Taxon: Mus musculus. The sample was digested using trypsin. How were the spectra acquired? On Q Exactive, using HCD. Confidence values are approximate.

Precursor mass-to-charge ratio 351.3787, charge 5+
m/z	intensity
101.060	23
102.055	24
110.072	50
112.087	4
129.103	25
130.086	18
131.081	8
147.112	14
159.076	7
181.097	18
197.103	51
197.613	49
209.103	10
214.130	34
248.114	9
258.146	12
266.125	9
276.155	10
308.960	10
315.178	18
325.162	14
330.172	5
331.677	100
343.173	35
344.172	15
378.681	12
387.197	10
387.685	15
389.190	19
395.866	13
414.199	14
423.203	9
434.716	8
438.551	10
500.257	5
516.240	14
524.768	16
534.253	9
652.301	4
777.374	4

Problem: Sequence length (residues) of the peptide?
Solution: Length: 16 residues.

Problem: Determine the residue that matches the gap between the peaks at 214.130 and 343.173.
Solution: Taking the difference yields 129.043, in agreement with glutamate (E), residue mass 129.043.

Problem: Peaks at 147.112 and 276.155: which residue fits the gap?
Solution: The peaks are 129.043 apart, matching glutamate (E) with residue mass 129.043.

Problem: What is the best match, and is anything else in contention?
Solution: GREPGAHSALDTREEK (confidence 99%)

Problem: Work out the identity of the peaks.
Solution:
| m/z | ion |
|---|---|
| 147.11 | y1 |
| 276.16 | y2 |
| 331.68 | y5++ |
| 777.37 | y6 |
| 389.19 | y6++ |
| 524.77 | y9++ |
| 395.87 | y10+++ |
| 438.55 | y12+++ |
| 214.13 | b2 |
| 343.17 | b3 |
| 129.10 | y1-H2O |
| 130.09 | y1-NH3 |
| 258.15 | y2-H2O |
| 197.10 | b2-NH3 |
| 325.16 | b3-H2O |
| 423.20 | b4-NH3 |
| 344.17 | b7-H2O++ |
| 387.69 | b8-H2O++ |
| 315.18 | a3 |
| 131.08 | internal SA-CO |
| 159.08 | internal SA |
| 209.10 | internal AH |
| 266.13 | internal GAH |
| 387.20 | internal TRE |
| 516.24 | internal TREE |
| 102.06 | imm(E) |
| 110.07 | imm(H) |
| 112.09 | imm(R-NH3) |